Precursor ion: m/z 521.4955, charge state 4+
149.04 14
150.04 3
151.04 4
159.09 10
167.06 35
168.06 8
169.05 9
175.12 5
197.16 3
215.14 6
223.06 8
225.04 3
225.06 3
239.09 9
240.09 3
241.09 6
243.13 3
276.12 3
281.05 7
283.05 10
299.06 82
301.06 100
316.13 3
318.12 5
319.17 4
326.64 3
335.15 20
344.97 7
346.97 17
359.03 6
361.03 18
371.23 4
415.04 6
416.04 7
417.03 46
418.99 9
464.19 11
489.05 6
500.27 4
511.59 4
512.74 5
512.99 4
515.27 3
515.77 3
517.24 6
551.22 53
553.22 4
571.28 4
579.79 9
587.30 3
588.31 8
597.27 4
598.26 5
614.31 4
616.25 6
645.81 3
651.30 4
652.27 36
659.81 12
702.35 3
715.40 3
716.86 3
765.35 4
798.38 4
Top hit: KLEESKQWEC(cam)LTSEC(cam)R
Chance of being right: 0.99
Modified residues: carbamidomethylation on C10 and carbamidomethylation on C15 | Mass error: +0.9 ppm | Intensity explained: 29% | Cleavages seen: 12 of 15 | Precursor neutral mass: 2081.953 Da | Residues the ladder does not order: K1-E3, Q7-W8
Peak annotations: 159.09 [immonium W]; 175.12 [y1]; 276.12 [y4²⁺]; 318.12 [y2-NH3]; 326.64 [y5²⁺]; 335.15 [y2]; 371.23 [b3]; 464.19 [y3]; 500.27 [b4]; 511.59 [b12³⁺]; 515.27 [b8²⁺]; 515.77 [b8²⁺ M+1]; 517.24 [p-NH3⁴⁺]; 551.22 [y4]; 579.79 [b9²⁺]; 587.30 [b5]; 651.30 [b10-NH3²⁺]; 652.27 [y5]; 659.81 [b10²⁺]; 715.40 [b6]; 765.35 [y6]

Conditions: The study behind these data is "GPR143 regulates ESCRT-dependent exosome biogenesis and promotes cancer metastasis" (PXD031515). Sampled organism(s): Homo sapiens. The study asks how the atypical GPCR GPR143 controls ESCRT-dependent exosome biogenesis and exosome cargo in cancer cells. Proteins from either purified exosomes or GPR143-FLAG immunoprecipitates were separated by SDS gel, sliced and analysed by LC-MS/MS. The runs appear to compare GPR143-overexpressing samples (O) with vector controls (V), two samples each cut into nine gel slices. Instrument of acquisition: Q Exactive.